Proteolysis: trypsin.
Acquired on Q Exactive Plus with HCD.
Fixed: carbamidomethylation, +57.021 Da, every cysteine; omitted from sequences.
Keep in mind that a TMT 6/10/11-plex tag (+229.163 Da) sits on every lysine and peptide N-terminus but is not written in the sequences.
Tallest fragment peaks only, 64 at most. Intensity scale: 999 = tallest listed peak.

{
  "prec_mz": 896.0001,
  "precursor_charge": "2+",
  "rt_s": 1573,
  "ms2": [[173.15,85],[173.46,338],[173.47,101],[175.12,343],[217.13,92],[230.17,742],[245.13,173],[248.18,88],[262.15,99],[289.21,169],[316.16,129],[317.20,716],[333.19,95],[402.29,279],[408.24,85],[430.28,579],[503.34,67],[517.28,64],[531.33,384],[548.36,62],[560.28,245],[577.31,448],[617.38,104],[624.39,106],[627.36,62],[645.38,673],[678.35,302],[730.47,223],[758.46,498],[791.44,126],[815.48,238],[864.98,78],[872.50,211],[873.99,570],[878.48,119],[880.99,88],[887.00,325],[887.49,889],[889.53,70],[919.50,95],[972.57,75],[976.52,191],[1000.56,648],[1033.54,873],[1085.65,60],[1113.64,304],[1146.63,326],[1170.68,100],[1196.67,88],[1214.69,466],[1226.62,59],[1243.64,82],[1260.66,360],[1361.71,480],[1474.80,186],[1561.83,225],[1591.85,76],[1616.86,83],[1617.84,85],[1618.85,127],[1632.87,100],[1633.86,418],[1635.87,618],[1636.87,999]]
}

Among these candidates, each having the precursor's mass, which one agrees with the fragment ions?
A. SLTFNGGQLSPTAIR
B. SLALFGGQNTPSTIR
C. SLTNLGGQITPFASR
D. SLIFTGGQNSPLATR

C, sequence SLTNLGGQITPFASR.

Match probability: 0.99
Interpreted peaks: 175.12 is y1+ | 230.17 is intact tag | 245.13 is y2-NH3+ | 262.15 is y2+ | 289.21 is a1+ | 316.16 is y3-NH3+ | 317.20 is b1+ | 333.19 is y3+ | 402.29 is a2+ | 430.28 is b2+ | 503.34 is a3+ | 517.28 is y10++ | 531.33 is b3+ | 560.28 is y5-NH3+ | 577.31 is y5+ | 617.38 is a4+ | 627.36 is b4-H2O+ | 645.38 is b4+ | 678.35 is y6+ | 730.47 is a5+ | 758.46 is b5+ | 791.44 is y7+ | 815.48 is b6+ | 872.50 is b7+ | 887.00 is prec-H2O++ | 887.49 is prec-NH3++ | 919.50 is y8+ | 972.57 is a8+ | 976.52 is y9+ | 1000.56 is b8+ | 1033.54 is y10+ | 1085.65 is a9+ | 1113.64 is b9+ | 1146.63 is y11+ | 1196.67 is b10-H2O+ | 1214.69 is b10+ | 1243.64 is y12-NH3+ | 1260.66 is y12+ | 1361.71 is y13+ | 1474.80 is y14+ | 1616.86 is b14+